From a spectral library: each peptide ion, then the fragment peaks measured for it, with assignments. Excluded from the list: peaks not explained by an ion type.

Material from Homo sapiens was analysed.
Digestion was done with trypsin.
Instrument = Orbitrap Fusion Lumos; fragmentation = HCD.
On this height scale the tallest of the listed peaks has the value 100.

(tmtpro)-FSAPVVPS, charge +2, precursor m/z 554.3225
120.081	2	imm(F)
169.134	3	internal-PV-CO
185.092	2	y2-H2O
197.128	3	internal-PV
203.102	100	y2
302.171	3	y3
305.214	3	tag ion
424.288	4	a1
452.283	14	b1
511.321	1	a2
521.304	3	b2-H2O
539.315	15	b2
582.357	7	a3
592.342	6	b3-H2O
610.352	70	b3
707.404	9	b4
778.478	18	a5
806.473	55	b5
877.546	6	a6
905.541	13	b6
Confidence: firm

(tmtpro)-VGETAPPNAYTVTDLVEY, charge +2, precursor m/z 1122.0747
404.283	8	b1
590.347	7	b3
691.395	15	b4
734.437	6	a5
744.420	10	b5-H2O
762.432	100	b5
859.484	5	b6
1070.579	8	b8
1141.617	13	b9
1304.679	8	b10
1387.713	4	b11-H2O
1405.729	4	b11
Confidence: firm

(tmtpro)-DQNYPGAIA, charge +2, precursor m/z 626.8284
136.076	62	imm(Y)
185.128	3	y2-H2O
203.139	15	y2
226.119	61	internal-PGA
305.215	2	tag ion
318.145	3	internal-YPG
339.203	13	internal-PGAI
420.242	19	b1
428.251	14	y5
548.301	20	b2
634.349	8	a3
662.344	100	b3
797.412	27	a4
808.386	4	b4-NH3
825.407	60	b4
962.457	2	b6-NH3
979.480	7	b6
1022.522	3	a7
1050.517	8	b7
Confidence: firm

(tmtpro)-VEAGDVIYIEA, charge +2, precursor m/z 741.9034
136.076	34	imm(Y)
201.087	19	y2-H2O
215.139	5	internal-IE-CO
219.097	2	y2
243.134	9	internal-IE
244.093	3	internal-AGD
249.160	16	internal-IY-CO
277.155	7	internal-IY
305.214	3	tag ion
332.182	2	y3
376.289	1	a1
404.283	7	b1
406.197	1	internal-YIE
533.326	9	b2
604.363	6	b3
661.385	2	b4
758.402	1	b5-H2O
776.412	79	b5
847.485	5	a6
875.479	100	b6
960.569	3	a7
988.563	57	b7
1123.633	3	a8
1151.626	14	b8
Confidence: firm

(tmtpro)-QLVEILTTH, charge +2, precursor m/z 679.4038
110.071	23	imm(H)
156.077	94	y1
197.128	2	internal-LT-H2O
215.139	3	internal-LT
229.118	1	internal-VE
239.114	15	y2-H2O
257.124	34	y2
305.215	3	tag ion
340.162	2	y3-H2O
342.202	3	internal-LVE
358.172	21	y3
405.278	2	a1
433.273	21	b1
453.246	2	y4-H2O
455.286	2	internal-LVEI
471.256	8	y4
518.362	3	a2
546.357	30	b2
584.340	5	y5
617.431	3	a3
645.425	28	b3
670.399	5	p-H2O^2
713.384	2	y6
746.472	4	a4
774.467	100	b4
859.557	5	a5
887.551	66	b5
925.533	2	y8
972.640	2	a6
1000.634	36	b6
1073.693	2	a7
1083.671	15	b7-H2O
1101.682	9	b7
1184.719	5	b8-H2O
Confidence: firm